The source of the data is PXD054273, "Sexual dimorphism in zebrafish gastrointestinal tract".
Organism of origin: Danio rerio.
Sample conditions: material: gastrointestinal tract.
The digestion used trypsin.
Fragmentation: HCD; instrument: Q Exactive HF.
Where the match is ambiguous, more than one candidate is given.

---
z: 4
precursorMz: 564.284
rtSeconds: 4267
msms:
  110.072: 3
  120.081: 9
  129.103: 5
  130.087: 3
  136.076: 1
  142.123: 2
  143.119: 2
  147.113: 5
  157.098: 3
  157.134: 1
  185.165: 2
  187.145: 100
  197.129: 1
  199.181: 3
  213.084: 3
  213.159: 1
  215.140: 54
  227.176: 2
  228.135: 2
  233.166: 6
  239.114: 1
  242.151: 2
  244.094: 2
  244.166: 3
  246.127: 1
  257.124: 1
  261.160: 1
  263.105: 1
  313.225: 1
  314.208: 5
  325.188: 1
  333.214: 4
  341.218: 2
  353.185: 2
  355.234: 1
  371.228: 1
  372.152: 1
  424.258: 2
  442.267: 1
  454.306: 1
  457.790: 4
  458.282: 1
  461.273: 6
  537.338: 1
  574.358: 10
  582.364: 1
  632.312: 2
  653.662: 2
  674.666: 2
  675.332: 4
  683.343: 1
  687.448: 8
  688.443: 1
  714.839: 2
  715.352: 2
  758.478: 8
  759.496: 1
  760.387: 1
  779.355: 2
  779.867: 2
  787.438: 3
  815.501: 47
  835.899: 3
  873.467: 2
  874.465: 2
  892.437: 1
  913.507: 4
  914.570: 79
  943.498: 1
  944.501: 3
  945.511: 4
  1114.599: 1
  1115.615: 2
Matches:
  TLQQILEAEKEM[Oxidation]HGAEWPK - fairly confident, 90%
PTMs: oxidation on M12
Calculated mass: 2253.1100 Da
Matched intensity: 40%
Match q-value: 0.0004
Protein's organism: Danio rerio
Matched peaks:
147.113,y1
244.166,y2
714.839,y12++
779.355,y13++
835.899,y14++
892.437,y15++
215.140,b2
129.103,y1-H2O
130.087,y1-NH3
197.129,b2-H2O
325.188,b3-H2O
187.145,a2
355.234,int QIL
110.072,Imm-H
Another precursor seems to contribute: TIVGALIQSVK, 2+, precursor 564.85. Ions: b3 314.208, y3 333.214, b4 371.228, b5 442.267, y4 461.273, y5 574.358, y7 758.478, y8 815.501, y9 914.570